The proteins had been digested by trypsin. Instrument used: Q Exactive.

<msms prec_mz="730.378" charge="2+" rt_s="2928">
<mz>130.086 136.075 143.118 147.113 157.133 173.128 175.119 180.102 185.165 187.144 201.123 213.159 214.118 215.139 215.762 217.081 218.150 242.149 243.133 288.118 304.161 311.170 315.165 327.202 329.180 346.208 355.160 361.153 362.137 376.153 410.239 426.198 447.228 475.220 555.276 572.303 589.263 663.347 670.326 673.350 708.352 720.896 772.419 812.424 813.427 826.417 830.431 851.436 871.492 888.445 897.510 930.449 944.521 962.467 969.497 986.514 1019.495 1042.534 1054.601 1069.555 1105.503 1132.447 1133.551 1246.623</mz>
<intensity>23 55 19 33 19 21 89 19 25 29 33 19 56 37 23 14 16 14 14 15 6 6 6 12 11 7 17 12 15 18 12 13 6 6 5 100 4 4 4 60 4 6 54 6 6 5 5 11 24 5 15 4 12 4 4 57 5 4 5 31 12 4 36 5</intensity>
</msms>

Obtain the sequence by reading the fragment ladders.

Precursor: m/z 730.378; charge: 2+; neutral mass: 1458.741 Da.

y ions in order from the C-terminus, measured from water plus a proton (19.018):
y1 147.113: +128.095 = K
y2 218.150: +71.037 = A
y3 346.208: +128.058 = Q
y5 572.303: +226.095 = a gap that fits E + P (order open)
y6 673.350: +101.047 = T
y7 772.419: +99.069 = V
y8 871.492: +99.073 = V
y9 986.514: +115.022 = D
y10 1133.551: +147.037 = M(+15.99)
y11 1246.623: +113.072 = L/I
The gap from the last y ion to the whole peptide (MH+) is 213.13, which corresponds to a gap that fits G + R, or N + V (order open)

The b series goes from the N-terminus, and its starting value is a proton (1.007):
b? 214.118: +213.111 = a gap that fits G + R, or N + V (order open)
b? 327.202: +113.084 = L/I
b? 589.263: +262.061 = a gap that fits D + M(+15.99), or M + M (order open)
b? 888.445: +299.182 = a gap that fits L/I + W (order open)

That gives {213.111}LM[Oxidation]DVVT{226.095}QAK; these steps do not settle the rest. Mass does not tell L from I, so L stands for either.

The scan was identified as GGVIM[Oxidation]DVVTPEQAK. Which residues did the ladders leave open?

The gap of 213.111 is GGV, calculated 213.111.
The gap of 226.095 is PE, calculated 226.095.
Its calculated mass is 1458.739 Da, and the precursor gives 1458.741.

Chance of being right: 99%
Peak labels:
| m/z | ion |
|---|---|
| 147.11 | y1 |
| 218.15 | y2 |
| 346.21 | y3 |
| 572.30 | y5 |
| 673.35 | y6 |
| 772.42 | y7 |
| 871.49 | y8 |
| 986.51 | y9 |
| 1133.55 | y10 |
| 1246.62 | y11 |
| 214.12 | b3 |
| 327.20 | b4 |
| 589.26 | b6 |
| 888.45 | b9 |
| 130.09 | y1-NH3 |
| 201.12 | y2-NH3 |
| 329.18 | y3-NH3 |
| 555.28 | y5-NH3 |
| 1069.56 | y10-CH4SO |
| 410.24 | b5-CH4SO |
| 670.33 | b7-H2O |
| 185.17 | int VI-CO |
| 213.16 | int VI |
| 355.16 | int PEQ |
| 362.14 | int M[Oxidation]DV |
| 376.15 | int IM[Oxidation]D |
| 426.20 | int PEQA |
| 475.22 | int VIM[Oxidation]D |